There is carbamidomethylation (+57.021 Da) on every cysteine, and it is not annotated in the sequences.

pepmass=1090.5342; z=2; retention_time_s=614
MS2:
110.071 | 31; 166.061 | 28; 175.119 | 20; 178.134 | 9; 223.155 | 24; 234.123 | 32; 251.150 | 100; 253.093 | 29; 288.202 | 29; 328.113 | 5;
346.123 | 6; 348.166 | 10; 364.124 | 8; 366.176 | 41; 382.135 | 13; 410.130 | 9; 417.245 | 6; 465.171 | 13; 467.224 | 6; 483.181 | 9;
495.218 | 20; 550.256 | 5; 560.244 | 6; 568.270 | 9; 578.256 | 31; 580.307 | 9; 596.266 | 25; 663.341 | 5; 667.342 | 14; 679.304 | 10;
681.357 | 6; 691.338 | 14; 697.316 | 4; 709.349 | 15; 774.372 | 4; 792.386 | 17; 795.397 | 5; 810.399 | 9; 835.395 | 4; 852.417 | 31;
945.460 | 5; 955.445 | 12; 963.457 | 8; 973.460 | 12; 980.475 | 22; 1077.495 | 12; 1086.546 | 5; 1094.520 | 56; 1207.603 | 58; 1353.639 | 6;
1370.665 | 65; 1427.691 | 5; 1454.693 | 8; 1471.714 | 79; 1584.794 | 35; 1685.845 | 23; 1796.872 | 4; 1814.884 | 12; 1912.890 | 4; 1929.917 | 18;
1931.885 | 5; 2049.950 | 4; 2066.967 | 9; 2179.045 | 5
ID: LHDETLTYLNQGQSYEIR, 0.99
Elemental formula: C95H146N26O33 | Calculated monoisotopic mass: 2179.0546 Da | Mass error: -0.3 ppm | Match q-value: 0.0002 | Order taken from the database: none
Ion assignments:
110.07 → immonium H
175.12 → y1
223.16 → a2
251.15 → b2
253.09 → int. HD
288.20 → y2
328.11 → int. DET-H2O
346.12 → int. DET
348.17 → b3-H2O
364.12 → int. HDE-H2O
366.18 → b3
382.14 → int. HDE
417.25 → y3
467.22 → a4
483.18 → int. HDET
495.22 → b4
568.27 → a5
578.26 → b5-H2O
580.31 → y4
596.27 → b5
667.34 → y5
681.36 → a6
691.34 → b6-H2O
709.35 → b6
792.39 → b7-H2O
795.40 → y6
810.40 → b7
835.40 → y7-NH3
852.42 → y7
945.46 → a8
955.45 → b8-H2O
963.46 → y8-NH3
973.46 → b8
980.48 → y8
1077.50 → y9-NH3
1086.55 → b9
1094.52 → y9
1207.60 → y10
1353.64 → y11-NH3
1370.67 → y11
1454.69 → y12-NH3
1471.71 → y12
1584.79 → y13
1685.85 → y14
1796.87 → y15-H2O
1814.88 → y15
1912.89 → y16-NH3
1929.92 → y16
2049.95 → y17-NH3
2066.97 → y17

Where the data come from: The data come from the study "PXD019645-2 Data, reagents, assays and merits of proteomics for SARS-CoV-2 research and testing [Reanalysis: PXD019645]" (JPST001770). Enzyme: trypsin. The instrument in this experiment was Orbitrap Fusion Lumos.